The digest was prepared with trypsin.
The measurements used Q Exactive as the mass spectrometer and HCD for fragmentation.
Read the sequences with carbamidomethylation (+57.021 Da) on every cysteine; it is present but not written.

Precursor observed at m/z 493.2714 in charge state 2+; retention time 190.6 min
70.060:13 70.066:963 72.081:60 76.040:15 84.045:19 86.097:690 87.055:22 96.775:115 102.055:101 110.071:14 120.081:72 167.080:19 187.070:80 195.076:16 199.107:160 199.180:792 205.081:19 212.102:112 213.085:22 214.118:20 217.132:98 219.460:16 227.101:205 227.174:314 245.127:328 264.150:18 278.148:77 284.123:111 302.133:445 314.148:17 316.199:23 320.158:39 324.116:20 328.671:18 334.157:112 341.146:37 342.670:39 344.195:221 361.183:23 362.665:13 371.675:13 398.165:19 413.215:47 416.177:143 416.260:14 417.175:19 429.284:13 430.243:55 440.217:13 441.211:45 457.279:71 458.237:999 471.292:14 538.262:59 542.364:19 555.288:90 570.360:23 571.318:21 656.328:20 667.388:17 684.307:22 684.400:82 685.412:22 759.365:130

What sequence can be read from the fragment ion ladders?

A neutral mass of 984.528 Da follows from the precursor at m/z 493.2714 with charge 2+.

y series (read from the C-terminus; start 19.018, water plus a proton):
y1 76.040: +57.022 = G
y2 205.081: +129.041 = E
y3 302.133: +97.052 = P
y4 416.177: +114.044 = N
y ion 759.365: +343.188 = a gap that this step does not resolve
Last y ion to MH+: 226.17 = perhaps L/I + L/I

b series, read from the N-terminus, starting from a proton (1.007):
b2 227.174: +226.167 = perhaps L/I + L/I
b4 471.292: +244.118 = perhaps F + P, or L/I + M (order unknown)
b5 570.360: +99.068 = V
b6 684.400: +114.040 = N
Between the last b ion and the whole peptide (MH+ - H2O): 283.12 = perhaps P + W (order unknown)

Together the steps give <gap 226.167><gap 244.118>VNPEG, with each open stretch written as its mass.

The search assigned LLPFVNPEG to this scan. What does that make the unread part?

226.167 Da is LL, whose residues add up to 226.168.
244.118 Da is PF, whose residues add up to 244.121.
Peptide mass: 984.528 Da (calculated).

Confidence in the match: firm, 99%
Annotated peaks:
y1+: 76.040
y2+: 205.081
y3+: 302.133
y4+: 416.177
y7+: 759.365
b2+: 227.174
b4+: 471.292
b5+: 570.360
b6+: 684.400
y2-H2O+: 187.070
y3-H2O+: 284.123
y4-H2O+: 398.165
b6-NH3+: 667.388
a2+: 199.180
a5+: 542.364
internal PE-CO: 199.107
internal NP: 212.102
internal VN: 214.118
internal PF-CO: 217.132
internal PE: 227.101
internal PF: 245.127
internal NPE: 341.146
internal PFV: 344.195
internal FVN: 361.183
internal LPFV: 457.279
internal PFVN: 458.237
internal PFVNP: 555.288
P immonium: 70.066
V immonium: 72.081
E-H2O immonium: 84.045
L/I immonium: 86.097
N immonium: 87.055
E immonium: 102.055
F immonium: 120.081